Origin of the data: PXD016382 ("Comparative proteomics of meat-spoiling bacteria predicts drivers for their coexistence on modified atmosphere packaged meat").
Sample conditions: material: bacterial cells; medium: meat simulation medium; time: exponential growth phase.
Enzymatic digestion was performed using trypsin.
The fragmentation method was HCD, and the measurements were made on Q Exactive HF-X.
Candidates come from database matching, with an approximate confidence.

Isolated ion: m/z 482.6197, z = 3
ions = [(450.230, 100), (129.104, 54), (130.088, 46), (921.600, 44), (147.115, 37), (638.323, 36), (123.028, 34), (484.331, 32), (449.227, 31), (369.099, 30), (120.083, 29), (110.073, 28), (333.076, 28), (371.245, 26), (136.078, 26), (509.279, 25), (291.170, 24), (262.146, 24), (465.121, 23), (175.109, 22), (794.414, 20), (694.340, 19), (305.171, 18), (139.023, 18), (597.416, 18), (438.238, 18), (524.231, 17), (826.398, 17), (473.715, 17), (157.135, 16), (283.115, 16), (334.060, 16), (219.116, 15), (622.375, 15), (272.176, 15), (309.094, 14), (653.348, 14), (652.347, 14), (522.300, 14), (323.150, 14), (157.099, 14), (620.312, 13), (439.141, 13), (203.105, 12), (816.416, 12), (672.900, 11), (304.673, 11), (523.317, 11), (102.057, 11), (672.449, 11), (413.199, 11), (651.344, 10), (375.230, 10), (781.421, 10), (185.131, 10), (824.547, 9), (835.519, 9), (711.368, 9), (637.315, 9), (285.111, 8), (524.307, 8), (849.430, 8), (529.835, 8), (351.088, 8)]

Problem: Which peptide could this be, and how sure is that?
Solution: TTGQHPGGILIVPR
Conf.: 0.99
Close rivals: none found

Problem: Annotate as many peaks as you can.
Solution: 110.073 H immonium; 175.109 a2; 203.105 b2; 272.176 y2; 371.245 y3; 484.331 y4; 529.835 y10 2+; 597.416 y5; 622.375 y12 2+; 672.900 y13 2+; 824.547 y8; 849.430 b9; 921.600 y9

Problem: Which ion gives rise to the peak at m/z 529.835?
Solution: The peak at m/z 529.835 comes from y10 2+, that is, the last 10 residues (HPGGILIVPR), charge 2+.